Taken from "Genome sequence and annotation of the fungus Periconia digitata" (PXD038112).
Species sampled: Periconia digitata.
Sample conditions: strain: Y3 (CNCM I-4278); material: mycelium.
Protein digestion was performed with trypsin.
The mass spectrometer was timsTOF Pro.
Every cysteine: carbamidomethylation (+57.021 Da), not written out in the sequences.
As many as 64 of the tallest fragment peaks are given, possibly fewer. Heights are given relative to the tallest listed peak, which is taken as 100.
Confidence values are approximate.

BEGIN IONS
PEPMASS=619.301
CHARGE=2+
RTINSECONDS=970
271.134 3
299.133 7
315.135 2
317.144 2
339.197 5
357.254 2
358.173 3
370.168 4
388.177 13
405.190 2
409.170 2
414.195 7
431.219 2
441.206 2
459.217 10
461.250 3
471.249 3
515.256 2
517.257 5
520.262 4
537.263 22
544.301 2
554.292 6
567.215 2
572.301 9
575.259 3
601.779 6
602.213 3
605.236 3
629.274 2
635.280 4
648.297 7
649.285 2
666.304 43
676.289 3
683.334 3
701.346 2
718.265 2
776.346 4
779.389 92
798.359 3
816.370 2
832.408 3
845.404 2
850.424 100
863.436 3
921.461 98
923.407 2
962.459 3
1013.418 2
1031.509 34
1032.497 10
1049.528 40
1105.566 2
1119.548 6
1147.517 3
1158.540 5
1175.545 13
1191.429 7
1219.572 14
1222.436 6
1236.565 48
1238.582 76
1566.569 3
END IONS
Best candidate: TSQAAIEDFQK
Estimated probability: 99%
Mods: none; Formula: C53H84N14O20; Backbone bonds with an ion: 7 of 10; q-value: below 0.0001; From protein: Altered inheritance of mitochondria protein 41 (AIM41, A0A9W4UJP0); Position in protein: 90-100; Species: Periconia digitata
Labelled peaks: b3-H2O 299.13 | b3 317.14 | internal SQAA 358.17 | b4-H2O 370.17 | b4 388.18 | a5 431.22 | b5-H2O 441.21 | b5 459.22 | y4 537.26 | b6-H2O 554.29 | b6 572.30 | y5-H2O 648.30 | y5-NH3 649.29 | y5 666.30 | b7-H2O 683.33 | b7 701.35 | y6 779.39 | b8-H2O 798.36 | b8 816.37 | y7-H2O 832.41 | y7 850.42 | y8 921.46 | y9-H2O 1031.51 | y9-NH3 1032.50 | y9 1049.53